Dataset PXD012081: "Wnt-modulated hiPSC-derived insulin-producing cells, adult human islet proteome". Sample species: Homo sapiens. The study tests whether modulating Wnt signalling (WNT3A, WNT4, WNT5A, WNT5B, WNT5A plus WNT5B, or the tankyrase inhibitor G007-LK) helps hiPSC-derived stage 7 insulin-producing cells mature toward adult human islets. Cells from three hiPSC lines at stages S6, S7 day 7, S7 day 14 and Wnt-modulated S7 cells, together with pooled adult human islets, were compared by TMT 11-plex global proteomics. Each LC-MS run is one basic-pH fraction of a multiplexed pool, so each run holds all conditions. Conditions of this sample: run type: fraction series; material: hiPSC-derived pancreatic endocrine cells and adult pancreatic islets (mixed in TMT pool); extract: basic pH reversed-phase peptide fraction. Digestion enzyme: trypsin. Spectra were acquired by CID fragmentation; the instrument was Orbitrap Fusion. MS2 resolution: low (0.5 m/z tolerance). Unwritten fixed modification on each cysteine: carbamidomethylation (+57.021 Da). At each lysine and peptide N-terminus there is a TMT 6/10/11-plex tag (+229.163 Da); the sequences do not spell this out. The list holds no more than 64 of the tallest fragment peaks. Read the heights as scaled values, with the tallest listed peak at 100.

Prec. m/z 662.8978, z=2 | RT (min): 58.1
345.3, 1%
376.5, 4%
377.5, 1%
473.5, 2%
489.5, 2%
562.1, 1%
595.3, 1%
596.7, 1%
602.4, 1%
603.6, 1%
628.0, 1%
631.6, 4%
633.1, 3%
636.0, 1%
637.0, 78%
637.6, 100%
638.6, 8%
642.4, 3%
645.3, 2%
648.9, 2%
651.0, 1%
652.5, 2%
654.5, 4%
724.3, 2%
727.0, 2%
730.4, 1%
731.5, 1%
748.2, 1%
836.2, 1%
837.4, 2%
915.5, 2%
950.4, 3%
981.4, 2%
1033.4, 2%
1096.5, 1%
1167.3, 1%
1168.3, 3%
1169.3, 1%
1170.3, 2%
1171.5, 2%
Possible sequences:
1) DSYQLLK - 0.90
Chemical formula: C55[13C]8H103N11[15N]2O17
Calculated monoisotopic mass: 1323.7804 Da
Matched intensity: 2%
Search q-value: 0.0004
Protein match: Transcription initiation factor TFIID subunit 5 (TAF5, Q15542)
Measured neutral mass: 1323.781 Da
Residues the ladder does not order: D1-L6
Ion assignments:
376.5	y1
377.5	y1+i